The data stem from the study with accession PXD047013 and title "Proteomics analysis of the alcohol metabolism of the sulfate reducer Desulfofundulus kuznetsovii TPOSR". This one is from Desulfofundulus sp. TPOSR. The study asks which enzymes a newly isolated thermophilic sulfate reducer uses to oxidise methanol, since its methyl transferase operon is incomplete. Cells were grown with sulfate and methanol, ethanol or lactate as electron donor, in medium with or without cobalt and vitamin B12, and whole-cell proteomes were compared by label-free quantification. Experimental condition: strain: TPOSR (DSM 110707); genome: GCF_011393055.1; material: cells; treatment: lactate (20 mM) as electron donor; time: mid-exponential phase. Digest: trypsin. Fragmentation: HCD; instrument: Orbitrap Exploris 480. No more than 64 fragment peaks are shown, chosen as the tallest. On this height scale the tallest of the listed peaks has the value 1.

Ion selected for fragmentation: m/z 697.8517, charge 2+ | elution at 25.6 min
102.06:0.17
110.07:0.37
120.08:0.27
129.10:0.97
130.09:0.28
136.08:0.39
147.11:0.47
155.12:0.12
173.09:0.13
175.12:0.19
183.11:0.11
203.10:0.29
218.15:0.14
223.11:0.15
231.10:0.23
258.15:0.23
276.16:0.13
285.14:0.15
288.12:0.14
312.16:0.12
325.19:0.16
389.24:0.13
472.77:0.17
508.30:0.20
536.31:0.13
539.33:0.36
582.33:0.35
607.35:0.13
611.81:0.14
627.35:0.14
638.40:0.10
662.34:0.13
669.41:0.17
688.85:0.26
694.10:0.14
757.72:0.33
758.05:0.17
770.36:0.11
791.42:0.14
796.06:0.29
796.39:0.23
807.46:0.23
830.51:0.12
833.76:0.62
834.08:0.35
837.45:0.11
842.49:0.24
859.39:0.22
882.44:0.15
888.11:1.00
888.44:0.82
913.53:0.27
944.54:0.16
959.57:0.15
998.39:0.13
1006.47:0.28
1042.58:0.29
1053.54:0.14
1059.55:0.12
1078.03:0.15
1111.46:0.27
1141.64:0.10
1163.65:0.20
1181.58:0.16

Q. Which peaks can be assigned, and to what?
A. {"y1 +K": 147.11, "y2 +E": 276.16, "y3 +L": 389.24, "y4 +F": 536.31, "y5 +A": 607.35, "y7 +SI": 807.46, "y8 +H": 944.54, "y8++": 472.77, "y9 +D": 1059.55, "y10++ +Y": 611.81, "y11++ +T": 662.34, "b2 +AT": 173.09, "b8": 859.39, "b9 +F": 1006.47, "y1-H2O": 129.10, "y1-NH3": 130.09, "y2-H2O": 258.15, "b7-H2O": 770.36, "p-H2O++": 688.85, "Imm-E": 102.06, "Imm-H": 110.07, "Imm-F": 120.08, "Imm-Y": 136.08}

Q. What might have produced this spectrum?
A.
1. ATYDHSIAFLEK 99%

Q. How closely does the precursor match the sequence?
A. Calculated m/z: 697.8512; error: +0.8 ppm.

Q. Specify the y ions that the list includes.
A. y1, y2, y3, y4, y5, y7, y8, y9, y10 and y11.